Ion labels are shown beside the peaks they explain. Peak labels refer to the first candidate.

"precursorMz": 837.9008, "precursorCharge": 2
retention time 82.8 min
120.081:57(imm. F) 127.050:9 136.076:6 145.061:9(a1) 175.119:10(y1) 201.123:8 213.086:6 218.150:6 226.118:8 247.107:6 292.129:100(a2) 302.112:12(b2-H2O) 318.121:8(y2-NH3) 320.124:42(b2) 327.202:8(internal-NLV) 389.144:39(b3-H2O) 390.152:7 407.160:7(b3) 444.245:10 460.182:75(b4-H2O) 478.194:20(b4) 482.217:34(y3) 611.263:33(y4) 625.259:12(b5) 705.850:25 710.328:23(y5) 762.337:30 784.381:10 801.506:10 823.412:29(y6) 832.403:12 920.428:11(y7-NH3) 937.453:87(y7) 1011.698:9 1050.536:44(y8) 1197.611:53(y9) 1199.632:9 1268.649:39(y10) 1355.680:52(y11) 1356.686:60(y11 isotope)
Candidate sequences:
1. [Carbamidomethyl]-DFSAFINLVEFC[Carbamidomethyl]R | 60%
2. D[Carbamidomethyl]FSAFINLVEFC[Carbamidomethyl]R | 10%
Too few site-determining ions to place the modification firmly.
Observed mass: 1673.787 Da

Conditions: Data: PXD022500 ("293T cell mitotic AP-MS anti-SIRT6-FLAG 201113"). The sample material stems from Homo sapiens. Sample details: strain: HEK293T; material: cells; treatment: paclitaxel (mitotic arrest); time: mitosis; medium: DMEM with 10% fetal bovine serum; extract: anti-FLAG immunoprecipitation, in-gel digest. Digestion was done with trypsin. The instrument in this experiment was Q Exactive HF; ions were fragmented by HCD.